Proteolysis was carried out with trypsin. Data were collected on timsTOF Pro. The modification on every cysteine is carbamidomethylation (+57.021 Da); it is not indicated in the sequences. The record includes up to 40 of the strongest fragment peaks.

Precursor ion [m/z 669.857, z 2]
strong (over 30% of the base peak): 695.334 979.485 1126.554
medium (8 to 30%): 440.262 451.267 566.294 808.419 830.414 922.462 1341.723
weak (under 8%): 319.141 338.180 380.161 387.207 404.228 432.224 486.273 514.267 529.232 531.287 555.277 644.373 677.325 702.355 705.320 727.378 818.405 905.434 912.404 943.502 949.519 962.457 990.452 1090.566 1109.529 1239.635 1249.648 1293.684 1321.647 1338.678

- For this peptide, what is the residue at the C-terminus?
  R (arginine).

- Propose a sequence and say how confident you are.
  VIFGNIEDIYR
Conf.: very strong

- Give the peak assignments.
  319.141 -> FGN internal, 338.180 -> y2, 432.224 -> IFGN internal, 451.267 -> y3, 514.267 -> b5-NH3, 531.287 -> b5, 566.294 -> y4, 644.373 -> b6, 677.325 -> y5-H2O, 695.334 -> y5, 808.419 -> y6, 905.434 -> y7-NH3, 922.462 -> y7, 962.457 -> y8-NH3, 979.485 -> y8, 1109.529 -> y9-NH3, 1126.554 -> y9, 1239.635 -> y10

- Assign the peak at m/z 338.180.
  The peak at m/z 338.180 belongs to y2, i.e. the last 2 residues (YR), charge 1+.

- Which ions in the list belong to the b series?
  b5 and b6.